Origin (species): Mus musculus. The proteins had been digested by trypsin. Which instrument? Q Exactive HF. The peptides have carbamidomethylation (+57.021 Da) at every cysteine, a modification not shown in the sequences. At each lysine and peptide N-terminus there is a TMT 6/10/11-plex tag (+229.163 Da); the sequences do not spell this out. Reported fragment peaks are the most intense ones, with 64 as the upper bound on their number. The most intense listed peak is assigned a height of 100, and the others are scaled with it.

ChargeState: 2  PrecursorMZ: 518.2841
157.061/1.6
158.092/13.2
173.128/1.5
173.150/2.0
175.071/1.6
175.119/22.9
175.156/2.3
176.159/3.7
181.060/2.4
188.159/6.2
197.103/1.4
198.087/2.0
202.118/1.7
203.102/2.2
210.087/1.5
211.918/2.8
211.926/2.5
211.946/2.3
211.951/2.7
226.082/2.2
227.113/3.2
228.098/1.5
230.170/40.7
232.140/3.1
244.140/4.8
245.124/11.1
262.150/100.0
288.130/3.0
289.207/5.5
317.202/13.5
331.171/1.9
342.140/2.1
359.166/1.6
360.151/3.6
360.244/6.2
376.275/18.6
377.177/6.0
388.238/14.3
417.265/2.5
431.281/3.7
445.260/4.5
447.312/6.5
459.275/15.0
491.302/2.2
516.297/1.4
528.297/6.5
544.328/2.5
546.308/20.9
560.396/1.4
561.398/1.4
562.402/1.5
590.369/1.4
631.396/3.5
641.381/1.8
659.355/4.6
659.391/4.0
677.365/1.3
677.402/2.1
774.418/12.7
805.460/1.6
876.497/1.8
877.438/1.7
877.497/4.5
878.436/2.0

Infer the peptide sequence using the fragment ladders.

Precursor: m/z 518.2841; charge: 2+; neutral mass: 1034.554 Da.

The y ions, taken from the C-terminus, build up from water plus a proton (19.018):
y1 175.119: +156.101 = R
y2 262.150: +87.031 = S
y3 377.177: +115.027 = perhaps D
From the last y ion to the intact peptide (MH+): 658.38 = an unresolved gap

Stepping through the b ions from the N-terminus, beginning from a proton (1.007):
b1 317.202: +316.195 = S with the terminal +229.16
b2 388.238: +71.036 = A
b3 459.275: +71.037 = A
b4 546.308: +87.033 = S
b5 659.391: +113.083 = L/I
b6 774.418: +115.027 = perhaps D
Subtracting water and the last b ion from MH+: 243.13 = a gap (could be R + S, in either order)

Putting the steps together: SAASL<gap 115.027>SR. This is not a full sequence. Any L could be I.

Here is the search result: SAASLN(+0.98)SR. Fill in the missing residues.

N(+0.98) accounts for the 115.027 gap (calc. 115.027).
Its calculated mass is 1034.556 Da, and the precursor gives 1034.554.

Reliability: very strong
Peaks accounted for: 175.119 y1, 262.150 y2, 377.177 y3, 317.202 b1, 388.238 b2, 459.275 b3, 546.308 b4, 659.391 b5, 774.418 b6, 158.092 y1-NH3, 244.140 y2-H2O, 245.124 y2-NH3, 359.166 y3-H2O, 360.151 y3-NH3, 528.297 b4-H2O, 641.381 b5-H2O, 289.207 a1, 360.244 a2, 431.281 a3, 631.396 a5, 230.170 whole tag